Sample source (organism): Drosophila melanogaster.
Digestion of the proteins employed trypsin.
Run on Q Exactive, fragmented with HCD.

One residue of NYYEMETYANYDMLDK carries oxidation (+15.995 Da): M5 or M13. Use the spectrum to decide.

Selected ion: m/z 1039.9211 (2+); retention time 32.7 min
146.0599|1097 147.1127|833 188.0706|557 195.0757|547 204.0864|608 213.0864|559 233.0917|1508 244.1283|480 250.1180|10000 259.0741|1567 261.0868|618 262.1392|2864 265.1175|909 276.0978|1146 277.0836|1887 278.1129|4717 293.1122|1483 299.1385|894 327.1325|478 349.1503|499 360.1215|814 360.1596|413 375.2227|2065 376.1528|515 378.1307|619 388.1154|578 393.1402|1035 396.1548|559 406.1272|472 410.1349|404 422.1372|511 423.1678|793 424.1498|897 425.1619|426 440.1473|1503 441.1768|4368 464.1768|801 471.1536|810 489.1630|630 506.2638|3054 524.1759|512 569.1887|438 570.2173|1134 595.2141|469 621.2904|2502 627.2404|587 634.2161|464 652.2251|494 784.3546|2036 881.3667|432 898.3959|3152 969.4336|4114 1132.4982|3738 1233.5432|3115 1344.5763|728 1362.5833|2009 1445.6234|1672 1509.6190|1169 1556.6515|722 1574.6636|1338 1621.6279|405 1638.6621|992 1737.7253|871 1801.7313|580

Supporting ion data: y(7)+ at 898.3959, y(8)+ at 969.4336 and y(9)+ at 1132.4982. Fit: M5, not M13. The site turns out to be M5: NYYEM(ox)ETYANYDMLDK.

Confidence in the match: confident
Interpreted peaks: y(1)+ at 147.1127; y(2)-H2O+ at 244.1283; a(2)+ at 250.1180; internal-EM(ox)-H2O at 259.0741; b(2)-NH3+ at 261.0868; y(2)+ at 262.1392; internal-TY at 265.1175; internal-EM(ox) at 277.0836; b(2)+ at 278.1129; internal-YE at 293.1122; internal-YY-CO at 299.1385; internal-YY at 327.1325; internal-YAN at 349.1503; internal-M(ox)ET-H2O at 360.1215; internal-DML at 360.1596; y(3)+ at 375.2227; internal-M(ox)ET at 378.1307; internal-EM(ox)E-H2O at 388.1154; internal-NYD at 393.1402; internal-EM(ox)E at 406.1272; internal-YDM at 410.1349; internal-YEM(ox)-H2O at 422.1372; b(3)-H2O+ at 423.1678; b(3)-NH3+ at 424.1498; internal-YEM(ox) at 440.1473; b(3)+ at 441.1768; internal-ANYD at 464.1768; y(4)+ at 506.2638; internal-NYDM at 524.1759; internal-YEM(ox)E at 569.1887; b(4)+ at 570.2173; y(5)+ at 621.2904; y(6)+ at 784.3546; y(7)-NH3+ at 881.3667; y(7)+ at 898.3959; y(8)+ at 969.4336; y(9)+ at 1132.4982; y(10)+ at 1233.5432; y(11)-H2O+ at 1344.5763; y(11)+ at 1362.5833; y(12)-CH4SO+ at 1445.6234; y(12)+ at 1509.6190; y(13)-CH4SO+ at 1574.6636; y(13)-NH3+ at 1621.6279; y(13)+ at 1638.6621; y(14)-CH4SO+ at 1737.7253; y(14)+ at 1801.7313